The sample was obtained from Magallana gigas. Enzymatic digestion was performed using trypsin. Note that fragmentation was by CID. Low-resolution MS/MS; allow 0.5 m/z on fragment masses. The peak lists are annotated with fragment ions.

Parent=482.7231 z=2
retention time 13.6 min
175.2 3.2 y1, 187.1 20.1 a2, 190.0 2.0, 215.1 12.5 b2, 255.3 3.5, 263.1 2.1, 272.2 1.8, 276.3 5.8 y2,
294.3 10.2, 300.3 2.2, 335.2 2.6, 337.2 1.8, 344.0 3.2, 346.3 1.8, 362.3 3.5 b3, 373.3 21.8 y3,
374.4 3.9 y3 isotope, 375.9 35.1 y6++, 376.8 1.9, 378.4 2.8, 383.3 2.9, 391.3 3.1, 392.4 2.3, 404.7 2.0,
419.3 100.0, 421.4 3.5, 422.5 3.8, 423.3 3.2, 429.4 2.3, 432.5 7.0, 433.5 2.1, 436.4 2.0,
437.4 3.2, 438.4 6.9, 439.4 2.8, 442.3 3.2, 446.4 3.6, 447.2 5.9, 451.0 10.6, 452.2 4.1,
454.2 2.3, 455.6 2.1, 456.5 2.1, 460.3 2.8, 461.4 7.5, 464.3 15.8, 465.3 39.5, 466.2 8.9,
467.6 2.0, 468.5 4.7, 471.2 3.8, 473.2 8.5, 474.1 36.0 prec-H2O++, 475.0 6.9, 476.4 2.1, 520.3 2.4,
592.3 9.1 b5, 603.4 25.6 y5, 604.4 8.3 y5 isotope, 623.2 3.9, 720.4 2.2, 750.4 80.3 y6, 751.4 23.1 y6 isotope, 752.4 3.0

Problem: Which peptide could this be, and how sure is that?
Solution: TLM[Oxidation]DDPTR [confident]

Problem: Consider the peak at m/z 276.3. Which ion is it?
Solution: m/z 276.3 is y2: the last 2 residues (TR), charge 1+.

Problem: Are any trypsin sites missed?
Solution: No site was missed.

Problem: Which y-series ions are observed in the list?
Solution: y1, y2, y3, y5 and y6.

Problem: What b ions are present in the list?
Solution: b2, b3 and b5.